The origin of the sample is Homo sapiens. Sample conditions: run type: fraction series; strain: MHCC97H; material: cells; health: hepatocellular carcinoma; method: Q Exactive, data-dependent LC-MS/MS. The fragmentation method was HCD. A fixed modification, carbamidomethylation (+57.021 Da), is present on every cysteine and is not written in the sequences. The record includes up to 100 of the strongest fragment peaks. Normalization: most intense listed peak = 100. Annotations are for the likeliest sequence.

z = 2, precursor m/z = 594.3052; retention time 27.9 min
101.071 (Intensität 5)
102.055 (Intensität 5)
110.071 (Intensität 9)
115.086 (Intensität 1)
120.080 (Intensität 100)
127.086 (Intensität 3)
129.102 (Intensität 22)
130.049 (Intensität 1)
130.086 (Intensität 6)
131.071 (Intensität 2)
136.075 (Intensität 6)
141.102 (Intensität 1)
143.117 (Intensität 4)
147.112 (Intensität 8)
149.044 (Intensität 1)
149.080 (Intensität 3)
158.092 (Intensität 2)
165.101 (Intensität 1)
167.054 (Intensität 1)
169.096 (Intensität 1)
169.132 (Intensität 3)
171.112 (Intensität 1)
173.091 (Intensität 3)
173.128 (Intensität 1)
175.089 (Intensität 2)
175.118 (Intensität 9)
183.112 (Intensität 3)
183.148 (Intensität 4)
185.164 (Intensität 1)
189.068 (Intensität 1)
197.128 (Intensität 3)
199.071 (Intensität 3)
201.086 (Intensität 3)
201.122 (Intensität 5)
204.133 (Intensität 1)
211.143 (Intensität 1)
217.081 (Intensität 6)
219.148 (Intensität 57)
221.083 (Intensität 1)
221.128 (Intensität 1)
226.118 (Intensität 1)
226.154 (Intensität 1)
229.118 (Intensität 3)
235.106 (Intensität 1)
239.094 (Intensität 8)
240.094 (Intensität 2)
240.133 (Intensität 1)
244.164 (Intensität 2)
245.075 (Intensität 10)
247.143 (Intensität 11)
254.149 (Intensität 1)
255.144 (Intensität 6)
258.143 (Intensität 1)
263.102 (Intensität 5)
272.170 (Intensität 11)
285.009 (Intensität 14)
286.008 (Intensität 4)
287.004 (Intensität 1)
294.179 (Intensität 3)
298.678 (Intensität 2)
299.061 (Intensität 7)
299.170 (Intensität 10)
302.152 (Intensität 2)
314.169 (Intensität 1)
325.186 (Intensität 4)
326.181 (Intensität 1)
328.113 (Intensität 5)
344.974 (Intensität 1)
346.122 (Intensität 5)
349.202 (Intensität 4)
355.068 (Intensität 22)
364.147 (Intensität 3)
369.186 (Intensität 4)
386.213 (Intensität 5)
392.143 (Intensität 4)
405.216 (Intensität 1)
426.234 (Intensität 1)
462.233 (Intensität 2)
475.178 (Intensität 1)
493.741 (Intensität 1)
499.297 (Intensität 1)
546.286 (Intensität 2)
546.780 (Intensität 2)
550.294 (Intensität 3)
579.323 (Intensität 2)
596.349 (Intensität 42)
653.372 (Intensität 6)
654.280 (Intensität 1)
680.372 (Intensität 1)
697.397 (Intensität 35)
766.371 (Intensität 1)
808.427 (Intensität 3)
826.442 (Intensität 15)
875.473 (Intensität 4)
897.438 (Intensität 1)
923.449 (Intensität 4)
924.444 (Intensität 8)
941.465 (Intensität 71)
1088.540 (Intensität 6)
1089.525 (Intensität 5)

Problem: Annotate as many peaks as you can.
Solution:
y(1)	175.118
y(2)	272.170
y(3)	386.213
y(4)	499.297
y(5)	596.349
y(5)^2+	298.678
y(6)	697.397
y(6)^2+	349.202
y(7)	826.442
y(8)	941.465
y(9)	1088.540
b(2)	247.143
y(1)-NH3	158.092
y(2)-NH3	255.144
y(3)-NH3	369.186
y(5)-NH3	579.323
y(6)-NH3	680.372
y(7)-H2O	808.427
y(8)-H2O	923.449
y(8)-NH3	924.444
y(8)-H2O^2+	462.233
a(2)	219.148
int PI-CO	183.148
int PI	211.143
int N(deam)E-CO	217.081
int FN(deam)-CO	235.106
int N(deam)E	245.075
int FN(deam)	263.102
int PIN	325.186
int N(deam)ET-H2O	328.113
int N(deam)ET	346.122
int FN(deam)E	392.143
int TPIN	426.234
imm E	102.055
imm F	120.080

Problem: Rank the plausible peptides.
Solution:
1) VFN(deam)ETPINPR 99%

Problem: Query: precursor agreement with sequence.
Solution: Calculation gives m/z 594.3064, hence an error of -2.0 ppm.